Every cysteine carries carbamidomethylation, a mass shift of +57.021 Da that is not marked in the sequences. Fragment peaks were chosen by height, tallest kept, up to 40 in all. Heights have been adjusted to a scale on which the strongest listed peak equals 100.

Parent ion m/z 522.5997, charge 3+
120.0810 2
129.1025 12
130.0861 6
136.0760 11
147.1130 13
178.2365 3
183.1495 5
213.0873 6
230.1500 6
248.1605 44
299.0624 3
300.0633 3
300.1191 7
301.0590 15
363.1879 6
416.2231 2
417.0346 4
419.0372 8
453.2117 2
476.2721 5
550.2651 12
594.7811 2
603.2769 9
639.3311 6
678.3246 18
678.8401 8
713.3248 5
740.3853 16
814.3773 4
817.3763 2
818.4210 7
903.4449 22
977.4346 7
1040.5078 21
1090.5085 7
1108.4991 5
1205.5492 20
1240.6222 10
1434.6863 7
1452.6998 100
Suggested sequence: LPDSLHYTYLDTK, probability 0.99
Modified residues: none | Calculated monoisotopic mass: 1564.7773 Da | Intensity explained: 75% | Precursor neutral mass: 1564.777 Da
Labelled peaks:
1452.6998: y12
248.1605: y2
903.4449: y7
1040.5078: y8
678.3246: y11++
740.3853: y6
147.1130: y1
129.1025: y1-H2O
550.2651: int. PDSLH
136.0760: Imm-Y
1240.6222: y10
300.1191: int. PDS
1434.6863: y12-H2O
363.1879: y3
213.0873: int. PD
639.3311: y5
230.1500: y2-H2O
130.0861: y1-NH3
476.2721: y4
713.3248: int. PDSLHY
183.1495: a2
453.2117: int. DSLH

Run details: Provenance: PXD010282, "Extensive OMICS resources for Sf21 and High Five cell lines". The study's record names Spodoptera frugiperda and Trichoplusia ni. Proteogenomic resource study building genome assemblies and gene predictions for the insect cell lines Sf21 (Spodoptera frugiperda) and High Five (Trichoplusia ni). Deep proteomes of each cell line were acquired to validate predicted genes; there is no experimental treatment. Sample details: strain: High Five; material: cells; extract: tryptic peptides, high pH reversed-phase prefractionated; method: MaxQuant Andromeda peak list, HCD FTMS. Protein cleavage by trypsin. Fragments with a clear isotope pattern were recalculated as singly charged ions.